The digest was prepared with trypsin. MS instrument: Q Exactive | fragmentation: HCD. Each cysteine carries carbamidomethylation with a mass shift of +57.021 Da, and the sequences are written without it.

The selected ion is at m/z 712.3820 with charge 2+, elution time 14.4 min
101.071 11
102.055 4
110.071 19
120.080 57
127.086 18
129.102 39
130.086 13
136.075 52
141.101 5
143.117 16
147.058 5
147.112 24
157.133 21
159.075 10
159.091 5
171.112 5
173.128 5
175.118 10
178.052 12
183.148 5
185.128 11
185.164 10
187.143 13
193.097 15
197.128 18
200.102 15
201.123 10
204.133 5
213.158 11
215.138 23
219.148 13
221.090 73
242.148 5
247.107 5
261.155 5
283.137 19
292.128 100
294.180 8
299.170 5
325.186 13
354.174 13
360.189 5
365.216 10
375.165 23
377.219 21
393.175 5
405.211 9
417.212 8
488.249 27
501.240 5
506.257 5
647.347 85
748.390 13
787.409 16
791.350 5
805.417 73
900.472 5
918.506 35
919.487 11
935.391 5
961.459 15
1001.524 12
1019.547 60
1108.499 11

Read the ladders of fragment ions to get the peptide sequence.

Neutral mass 1422.749 Da (precursor m/z 712.3820, 2+).

y series (read from the C-terminus; start 19.018, water plus a proton):
y1 147.112: +128.094 = K
y2 294.180: +147.068 = F
y3 365.216: +71.036 = A
y 647.347: +282.131 = a gap of unknown composition
y 748.390: +101.043 = T
y 805.417: +57.027 = G
y 918.506: +113.089 = L/I
y 1019.547: +101.041 = T
How far from the last y ion to MH+? 404.21 = a gap of unknown composition

b series, reading in from the N-terminus, initial value a proton (1.007):
b2 221.090: +220.083 = possibly G + Y (order not shown)
b3 292.128: +71.038 = A
b4 405.211: +113.083 = L/I
b5 506.257: +101.046 = T

Together the steps give [gap 220.083]ALTLGT[gap 282.131]AFK, with each open stretch written as its mass. L is written for L/I.

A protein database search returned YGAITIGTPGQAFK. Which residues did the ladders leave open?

220.083: YG, 220.085 by calculation
282.131: PGQ, 282.133 by calculation
Total: 1422.751 Da calculated, 1422.749 Da from the precursor.

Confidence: very strong, 99%
Labelled peaks:
147.11: y1
294.18: y2
365.22: y3
647.35: y6
748.39: y7
805.42: y8
918.51: y9
1019.55: y10
221.09: b2
292.13: b3
405.21: b4
506.26: b5
129.10: y1-H2O
130.09: y1-NH3
787.41: y8-H2O
488.25: b5-H2O
193.10: a2
377.22: a4
143.12: IG-CO internal
157.13: AI-CO internal
159.08: GT internal
171.11: IG internal
185.13: AI internal
187.14: IT-CO internal
197.13: IT-H2O internal
200.10: QA internal
215.14: IT internal
242.15: GAI internal
283.14: PGQ internal
354.17: PGQA internal
501.24: PGQAF internal
101.07: immonium Q
120.08: immonium F
136.08: immonium Y